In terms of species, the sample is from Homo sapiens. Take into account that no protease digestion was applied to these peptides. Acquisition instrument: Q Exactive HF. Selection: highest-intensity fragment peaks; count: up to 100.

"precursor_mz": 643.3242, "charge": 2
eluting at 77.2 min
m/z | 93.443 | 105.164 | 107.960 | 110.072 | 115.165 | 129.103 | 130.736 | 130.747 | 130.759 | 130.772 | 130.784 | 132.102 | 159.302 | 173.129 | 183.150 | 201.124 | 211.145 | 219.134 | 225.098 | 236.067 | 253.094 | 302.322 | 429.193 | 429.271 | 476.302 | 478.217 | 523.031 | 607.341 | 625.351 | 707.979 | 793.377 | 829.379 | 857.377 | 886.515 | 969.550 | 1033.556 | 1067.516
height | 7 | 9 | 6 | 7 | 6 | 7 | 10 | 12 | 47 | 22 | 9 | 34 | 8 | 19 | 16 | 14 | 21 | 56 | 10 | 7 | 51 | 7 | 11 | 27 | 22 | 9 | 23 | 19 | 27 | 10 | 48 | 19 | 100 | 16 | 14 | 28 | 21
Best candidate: DHM(ox)LRGMPLSL
Posterior probability: 95%
Elemental formula: C54H92N16O16S2
Precursor mass error: +1.5 ppm
Explained intensity: 63%
Bond coverage: 5 of 10
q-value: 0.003
From protein: Transmembrane channel-like protein 6 (TMC6, Q7Z403)
Taxon: Homo sapiens
Precursor neutral mass: 1284.634 Da
Ions assigned: 132.10 = y1 | 219.13 = y2 | 429.27 = y4 | 886.52 = y8 | 1033.56 = y9 | 253.09 = b2 | 857.38 = b7 | 429.19 = b7++ | 1067.52 = b9 | 201.12 = y2-H2O | 969.55 = y9-CH4SO | 793.38 = b7-CH4SO | 225.10 = a2 | 829.38 = a7 | 183.15 = int PL-CO | 211.15 = int PL | 110.07 = H immonium